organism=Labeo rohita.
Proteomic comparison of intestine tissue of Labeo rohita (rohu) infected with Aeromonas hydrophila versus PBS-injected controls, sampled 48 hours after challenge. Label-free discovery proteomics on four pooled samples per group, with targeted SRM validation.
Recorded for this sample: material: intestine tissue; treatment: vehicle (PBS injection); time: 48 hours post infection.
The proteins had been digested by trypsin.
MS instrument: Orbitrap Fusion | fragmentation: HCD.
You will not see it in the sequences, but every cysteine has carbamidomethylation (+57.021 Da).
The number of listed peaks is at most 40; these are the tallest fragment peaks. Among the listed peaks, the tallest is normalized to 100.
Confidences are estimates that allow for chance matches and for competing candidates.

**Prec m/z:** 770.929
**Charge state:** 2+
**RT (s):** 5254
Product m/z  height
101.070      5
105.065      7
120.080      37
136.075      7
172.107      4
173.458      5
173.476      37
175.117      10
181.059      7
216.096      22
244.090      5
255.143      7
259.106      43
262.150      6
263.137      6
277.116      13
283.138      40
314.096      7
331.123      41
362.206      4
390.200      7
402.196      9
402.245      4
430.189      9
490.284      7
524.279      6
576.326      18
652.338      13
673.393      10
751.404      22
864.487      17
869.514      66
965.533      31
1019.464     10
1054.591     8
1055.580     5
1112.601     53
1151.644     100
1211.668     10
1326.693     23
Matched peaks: 175.12 (y1); 402.25 (y3); 673.39 (y6); 869.51 (y8); 1054.59 (y10); 1151.64 (y11); 576.33 (y11²⁺); 277.12 (b2); 390.20 (b3); 490.28 (y9-H2O²⁺); 259.11 (b2-H2O); 362.21 (a3); 283.14 (int. PGQ); 101.07 (immonium Q); 120.08 (immonium F)
Candidate peptides:
1. (+42.01)-SFIPGQPVTAVVQR (almost certain)
Formula: C70H113N19O20 | Monoisotopic mass: 1539.8409 Da | Matched intensity: 50% | Taxon: Labeo rohita | Observed mass: 1539.843 Da
Probably co-isolated: SQDVFTLVQYVSR, 2+, precursor 771.40. Ions: 216.10 (b2); 262.15 (y2); 331.12 (b3); 430.19 (b4); 524.28 (y4); 652.34 (y5); 751.40 (y6); 864.49 (y7); 965.53 (y8); 1112.60 (y9); 1211.67 (y10); 1326.69 (y11)